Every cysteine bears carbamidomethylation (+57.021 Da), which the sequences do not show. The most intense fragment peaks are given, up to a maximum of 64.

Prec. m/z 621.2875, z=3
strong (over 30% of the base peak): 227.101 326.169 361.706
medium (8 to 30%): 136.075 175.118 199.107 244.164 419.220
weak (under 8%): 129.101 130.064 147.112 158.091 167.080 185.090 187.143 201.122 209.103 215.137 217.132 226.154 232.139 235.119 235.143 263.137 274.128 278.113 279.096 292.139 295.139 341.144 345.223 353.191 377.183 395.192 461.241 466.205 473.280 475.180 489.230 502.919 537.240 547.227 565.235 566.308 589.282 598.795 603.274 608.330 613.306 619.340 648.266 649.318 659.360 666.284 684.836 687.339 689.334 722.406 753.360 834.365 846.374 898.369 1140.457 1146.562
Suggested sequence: SDGPHATPFDDPFFRR - high, 90%
Molecular formula: C84H116N24O25
Monoisotopic mass: 1860.8543 Da
Precursor error: -7.3 ppm
Intensity explained: 37%
Cleavages seen: 7 of 15
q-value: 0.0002
Protein match: Putative periplasmic serine endoprotease DegP-like (NITMOv2_3472, A0A0K2GG75)
Neutral mass: 1860.841 Da
Explained peaks: 158.091 -> y(1)-NH3 | 175.118 -> y(1) | 292.139 -> internal GPH | 353.191 -> y(5)-NH3++ | 361.706 -> y(5)++ | 419.220 -> y(6)++ | 475.180 -> internal PFDD | 537.240 -> a(6) | 547.227 -> b(6)-H2O | 565.235 -> b(6) | 598.795 -> y(9)++ | 608.330 -> y(4)-NH3 | 648.266 -> b(7)-H2O | 649.318 -> y(10)++ | 666.284 -> b(7) | 684.836 -> y(11)++ | 722.406 -> y(5) | 753.360 -> y(12)++ | 1140.457 -> b(11)

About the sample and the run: Biological source: Nitrospira moscoviensis. Deep discovery proteomics of the nitrite-oxidizing bacterium Nitrospira moscoviensis grown on nitrite in a membrane bioreactor, to confirm expression of a genome-scale metabolic model. A soluble/whole-cell protein digest was split into 8 high pH reversed-phase fractions, and a membrane protein fraction was digested with five protease schemes; each was injected in duplicate. Conditions of this sample: run type: fraction series; strain: M-1; genome: NZ_CP011801.1; material: cells; medium: NOB mineral salts medium with nitrite; setting: membrane bioreactor, steady state; extract: soluble protein fraction, high pH reversed-phase fractionated; fraction: high pH fraction 5. Digestion enzyme: trypsin. Instrument: Q Exactive.